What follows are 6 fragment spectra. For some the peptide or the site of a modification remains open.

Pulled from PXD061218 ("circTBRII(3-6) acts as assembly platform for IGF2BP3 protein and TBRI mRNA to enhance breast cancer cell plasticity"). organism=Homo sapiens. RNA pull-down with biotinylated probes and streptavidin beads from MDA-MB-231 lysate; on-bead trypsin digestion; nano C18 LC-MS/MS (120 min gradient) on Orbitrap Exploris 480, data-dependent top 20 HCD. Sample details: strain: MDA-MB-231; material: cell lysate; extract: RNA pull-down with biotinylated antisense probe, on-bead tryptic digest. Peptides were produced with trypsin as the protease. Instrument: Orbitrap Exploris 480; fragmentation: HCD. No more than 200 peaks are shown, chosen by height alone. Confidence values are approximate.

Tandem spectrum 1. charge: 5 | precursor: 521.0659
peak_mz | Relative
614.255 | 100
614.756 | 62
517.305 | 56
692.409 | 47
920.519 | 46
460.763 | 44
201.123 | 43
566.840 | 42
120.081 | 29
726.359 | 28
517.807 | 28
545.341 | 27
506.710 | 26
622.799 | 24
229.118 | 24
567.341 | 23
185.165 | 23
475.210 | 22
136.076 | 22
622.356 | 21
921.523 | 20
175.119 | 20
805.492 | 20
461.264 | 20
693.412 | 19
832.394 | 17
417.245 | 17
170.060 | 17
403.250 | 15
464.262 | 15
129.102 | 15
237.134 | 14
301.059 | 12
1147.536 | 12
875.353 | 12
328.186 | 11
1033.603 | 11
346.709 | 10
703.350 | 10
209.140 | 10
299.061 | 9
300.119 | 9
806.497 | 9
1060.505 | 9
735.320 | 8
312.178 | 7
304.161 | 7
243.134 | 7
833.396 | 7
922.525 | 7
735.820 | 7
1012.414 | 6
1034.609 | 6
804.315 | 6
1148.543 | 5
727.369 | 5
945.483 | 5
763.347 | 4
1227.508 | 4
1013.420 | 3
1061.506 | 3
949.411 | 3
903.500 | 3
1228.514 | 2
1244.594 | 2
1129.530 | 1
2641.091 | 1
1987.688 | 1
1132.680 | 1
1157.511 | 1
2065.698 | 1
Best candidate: NTHATTHN[Deamidated]AYDLEVIDIFKIER
Chance of being right: 65%
Other contenders: N[Deamidated]THATTHNAYDLEVIDIFKIER, probability 25%
Assigned peaks under the best match: 120.081 (immonium F), 136.076 (immonium Y), 175.119 (y(1)), 201.123 (DL-CO internal), 229.118 (DL internal), 243.134 (LE internal), 304.161 (y(2)), 328.186 (VID internal), 346.709 (y(5)^2+), 403.250 (y(6)^2+), 417.245 (y(3)), 460.763 (y(7)^2+), 461.264 (y(7)^2+ M+1), 475.210 (b(9)^2+), 517.305 (y(8)^2+), 517.807 (y(8)^2+ M+1), 545.341 (y(4)), 566.840 (y(9)^2+), 567.341 (y(9)^2+ M+1), 614.255 (b(11)^2+), 614.756 (b(11)^2+ M+1), 622.356 (y(10)-H2O^2+), 692.409 (y(5)), 693.412 (y(5) M+1), 735.320 (b(13)^2+), 735.820 (b(13)^2+ M+1), 763.347 (b(7)), 805.492 (y(6)), 806.497 (y(6) M+1), 832.394 (b(15)-H2O^2+), 903.500 (y(7)-NH3), 920.519 (y(7)), 921.523 (y(7) M+1), 922.525 (y(7) M+2), 949.411 (b(9)), 1033.603 (y(8)), 1034.609 (y(8) M+1), 1132.680 (y(9)), 1227.508 (b(11)), 1228.514 (b(11) M+1)

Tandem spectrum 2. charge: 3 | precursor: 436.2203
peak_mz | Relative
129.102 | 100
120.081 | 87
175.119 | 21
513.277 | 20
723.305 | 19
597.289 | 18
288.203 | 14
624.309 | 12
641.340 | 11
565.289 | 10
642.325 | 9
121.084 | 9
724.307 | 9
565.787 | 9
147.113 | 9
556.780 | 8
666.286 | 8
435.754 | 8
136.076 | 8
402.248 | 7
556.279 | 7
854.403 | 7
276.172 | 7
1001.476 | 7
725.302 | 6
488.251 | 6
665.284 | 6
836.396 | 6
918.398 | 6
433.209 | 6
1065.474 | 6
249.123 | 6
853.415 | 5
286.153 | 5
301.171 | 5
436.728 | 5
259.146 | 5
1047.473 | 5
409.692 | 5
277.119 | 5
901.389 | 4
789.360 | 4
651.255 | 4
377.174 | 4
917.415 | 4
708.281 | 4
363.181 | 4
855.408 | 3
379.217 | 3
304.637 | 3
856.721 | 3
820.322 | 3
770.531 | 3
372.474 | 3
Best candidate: IKFEM[Oxidation]EQ[Ammonia-loss]NLR
Chance of being right: 70%
Other contenders: other, probability 30%
Assigned peaks: 120.081 (immonium F), 121.084 (immonium F M+1), 175.119 (y(1)), 249.123 (FE-CO internal), 276.172 (KF internal), 277.119 (FE internal), 288.203 (y(2)), 402.248 (y(3)), 513.277 (y(4)), 565.289 (y(9)-CH4SO^2+), 565.787 (y(9)-CH4SO^2+ M+1), 597.289 (y(9)^2+), 624.309 (y(5)-H2O), 642.325 (y(5)), 789.360 (y(6)), 854.403 (y(7)-CH4SO), 855.408 (y(7)-CH4SO M+1), 901.389 (y(7)-NH3), 918.398 (y(7)), 1001.476 (y(8)-CH4SO), 1047.473 (y(8)-H2O), 1065.474 (y(8))

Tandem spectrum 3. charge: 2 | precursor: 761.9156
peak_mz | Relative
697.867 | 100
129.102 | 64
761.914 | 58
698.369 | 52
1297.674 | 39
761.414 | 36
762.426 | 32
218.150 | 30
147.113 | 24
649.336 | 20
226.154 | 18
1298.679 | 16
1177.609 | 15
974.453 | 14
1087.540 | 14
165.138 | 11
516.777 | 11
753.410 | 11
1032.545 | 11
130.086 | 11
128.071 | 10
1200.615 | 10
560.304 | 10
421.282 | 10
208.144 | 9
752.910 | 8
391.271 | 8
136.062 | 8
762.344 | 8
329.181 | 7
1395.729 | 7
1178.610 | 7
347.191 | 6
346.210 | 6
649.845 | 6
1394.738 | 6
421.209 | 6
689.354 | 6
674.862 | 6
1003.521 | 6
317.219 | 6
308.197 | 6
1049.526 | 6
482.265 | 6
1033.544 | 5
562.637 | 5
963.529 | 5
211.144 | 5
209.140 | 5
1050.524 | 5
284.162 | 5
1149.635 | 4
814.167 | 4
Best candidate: KPPLLNNADS[Formyl]VQAK
Chance of being right: 80%
Other contenders: other, probability 20%
Assigned peaks: 129.102 (y(1)-H2O), 130.086 (y(1)-NH3), 147.113 (y(1)), 208.144 (b(2)-H2O), 211.144 (PL internal), 218.150 (y(2)), 226.154 (b(2)), 308.197 (PPL internal), 329.181 (y(3)-NH3), 346.210 (y(3)), 421.282 (PPLL internal), 482.265 (b(9)^2+), 560.304 (y(5)), 649.336 (y(12)^2+), 689.354 (y(13)-NH3^2+), 697.867 (y(13)^2+), 698.369 (y(13)^2+ M+1), 752.910 (precursor-H2O^2+), 753.410 (precursor-NH3^2+), 761.914 (precursor^2+), 963.529 (b(9)), 974.453 (y(9)), 1087.540 (y(10)), 1177.609 (b(11)), 1178.610 (b(11) M+1), 1200.615 (y(11)), 1297.674 (y(12)), 1298.679 (y(12) M+1), 1394.738 (y(13)), 1395.729 (y(13) M+1)

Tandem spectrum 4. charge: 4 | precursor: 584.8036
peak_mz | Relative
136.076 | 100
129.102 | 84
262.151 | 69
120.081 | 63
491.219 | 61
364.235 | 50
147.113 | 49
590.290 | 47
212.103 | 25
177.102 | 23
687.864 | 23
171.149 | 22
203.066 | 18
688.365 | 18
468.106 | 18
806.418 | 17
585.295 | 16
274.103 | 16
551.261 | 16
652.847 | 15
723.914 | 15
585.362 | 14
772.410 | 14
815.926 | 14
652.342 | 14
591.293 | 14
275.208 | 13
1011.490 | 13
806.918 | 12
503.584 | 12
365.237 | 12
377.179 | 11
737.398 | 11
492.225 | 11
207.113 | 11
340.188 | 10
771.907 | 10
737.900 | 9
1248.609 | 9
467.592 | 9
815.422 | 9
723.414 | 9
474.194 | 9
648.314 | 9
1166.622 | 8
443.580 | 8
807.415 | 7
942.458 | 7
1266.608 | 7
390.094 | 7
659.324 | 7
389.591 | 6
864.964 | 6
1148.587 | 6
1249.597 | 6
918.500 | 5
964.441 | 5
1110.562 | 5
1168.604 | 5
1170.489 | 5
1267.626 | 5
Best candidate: LIHPTENITFHAVSSVVNN[Deamidated]SR
Chance of being right: 98%
Mods: deamidation on N19; Mass error: -2.9 ppm; Cleavages seen: 11 of 20; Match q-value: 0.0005; Order not fixed by the main ion series: L1-H3, P4-I8, S14-V16, S20-R21
Assigned peaks: 120.081 (immonium F), 203.066 (N[Deamidated]S internal), 262.151 (y(2)), 364.235 (b(3)), 365.237 (b(3) M+1), 377.179 (y(3)), 474.194 (y(4)-NH3), 491.219 (y(4)), 492.225 (y(4) M+1), 590.290 (y(5)), 591.293 (y(5) M+1), 652.342 (b(11)^2+), 652.847 (b(11)^2+ M+1), 659.324 (y(12)^2+), 687.864 (b(12)^2+), 688.365 (b(12)^2+ M+1), 737.398 (b(13)^2+), 737.900 (b(13)^2+ M+1), 771.907 (b(14)-H2O^2+), 772.410 (b(14)-NH3^2+), 815.422 (b(15)-H2O^2+), 815.926 (b(15)-NH3^2+), 864.964 (b(16)-H2O^2+), 918.500 (b(8)), 1166.622 (b(10)), 1168.604 (precursor^2+)

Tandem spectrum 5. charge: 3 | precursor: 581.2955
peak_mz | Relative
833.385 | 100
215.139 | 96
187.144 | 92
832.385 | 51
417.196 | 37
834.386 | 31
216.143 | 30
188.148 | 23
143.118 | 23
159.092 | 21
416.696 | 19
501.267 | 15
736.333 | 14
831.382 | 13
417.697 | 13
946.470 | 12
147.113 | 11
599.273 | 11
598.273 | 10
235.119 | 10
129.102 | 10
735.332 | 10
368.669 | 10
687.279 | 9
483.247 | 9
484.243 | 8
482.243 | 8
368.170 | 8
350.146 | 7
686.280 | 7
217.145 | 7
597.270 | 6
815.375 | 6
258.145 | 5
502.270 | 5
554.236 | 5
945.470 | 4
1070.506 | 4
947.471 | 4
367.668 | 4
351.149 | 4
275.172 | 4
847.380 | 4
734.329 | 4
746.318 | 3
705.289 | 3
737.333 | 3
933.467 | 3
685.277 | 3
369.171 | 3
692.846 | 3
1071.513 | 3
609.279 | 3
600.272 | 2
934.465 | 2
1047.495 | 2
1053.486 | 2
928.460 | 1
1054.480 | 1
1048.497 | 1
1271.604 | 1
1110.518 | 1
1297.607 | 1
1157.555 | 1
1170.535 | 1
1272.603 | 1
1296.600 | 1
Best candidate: GLWLNSHGLFDPEQK isolated at M+1
Chance of being right: 90%
Mods: none; Cleavages seen: 7 of 14; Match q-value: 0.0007; Order not fixed by the main ion series: G1-W3, S6-H7, G8-D11, P12-E13
Assigned peaks: 129.102 (y(1)-H2O), 143.118 (a(2)), 147.113 (y(1)), 159.092 (immonium W), 258.145 (y(2)-NH3), 275.172 (y(2)), 484.243 (y(4)-NH3), 501.267 (y(4)), 502.270 (y(4) M+1), 599.273 (y(5)-NH3), 600.272 (y(5)-NH3 M+1), 692.846 (y(12)^2+), 933.467 (y(8)), 934.465 (y(8) M+1), 1157.555 (y(10)), 1271.604 (y(11)), 1272.603 (y(11) M+1)

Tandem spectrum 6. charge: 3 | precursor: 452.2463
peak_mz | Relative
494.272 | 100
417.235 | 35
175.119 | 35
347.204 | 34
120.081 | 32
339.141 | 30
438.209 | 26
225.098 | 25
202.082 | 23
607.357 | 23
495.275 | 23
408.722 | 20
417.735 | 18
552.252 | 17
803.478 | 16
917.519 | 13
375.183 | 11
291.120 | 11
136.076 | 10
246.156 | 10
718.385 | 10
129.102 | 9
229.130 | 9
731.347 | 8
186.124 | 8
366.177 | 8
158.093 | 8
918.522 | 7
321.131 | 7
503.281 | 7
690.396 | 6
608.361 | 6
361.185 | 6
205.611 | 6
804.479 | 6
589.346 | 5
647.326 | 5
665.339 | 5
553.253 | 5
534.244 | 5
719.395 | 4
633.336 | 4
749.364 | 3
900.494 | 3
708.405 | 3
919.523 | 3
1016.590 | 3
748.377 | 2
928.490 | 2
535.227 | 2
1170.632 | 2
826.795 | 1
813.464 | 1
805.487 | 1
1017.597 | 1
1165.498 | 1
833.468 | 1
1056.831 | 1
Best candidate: HSNVNLT[Dehydrated]IFTAR
Chance of being right: 90%
Mods: dehydration on T7; Mass error: +1.3 ppm; Cleavages seen: 10 of 11; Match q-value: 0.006; Order not fixed by the main ion series: H1-S2
Assigned peaks: 120.081 (immonium F), 158.093 (y(1)-NH3), 175.119 (y(1)), 202.082 (SN internal), 225.098 (b(2)), 229.130 (y(2)-NH3), 246.156 (y(2)), 321.131 (b(3)-H2O), 339.141 (b(3)), 347.204 (y(3)), 366.177 (b(7)-NH3^2+), 438.209 (b(4)), 494.272 (y(4)), 495.275 (y(4) M+1), 534.244 (b(5)-H2O), 535.227 (b(5)-NH3), 552.252 (b(5)), 553.253 (b(5) M+1), 589.346 (y(5)-H2O), 607.357 (y(5)), 608.361 (y(5) M+1), 647.326 (b(6)-H2O), 665.339 (b(6)), 690.396 (y(6)), 731.347 (b(7)-NH3), 748.377 (b(7)), 803.478 (y(7)), 804.479 (y(7) M+1), 805.487 (y(7) M+2), 900.494 (y(8)-NH3), 917.519 (y(8)), 918.522 (y(8) M+1), 919.523 (y(8) M+2), 1016.590 (y(9)), 1017.597 (y(9) M+1)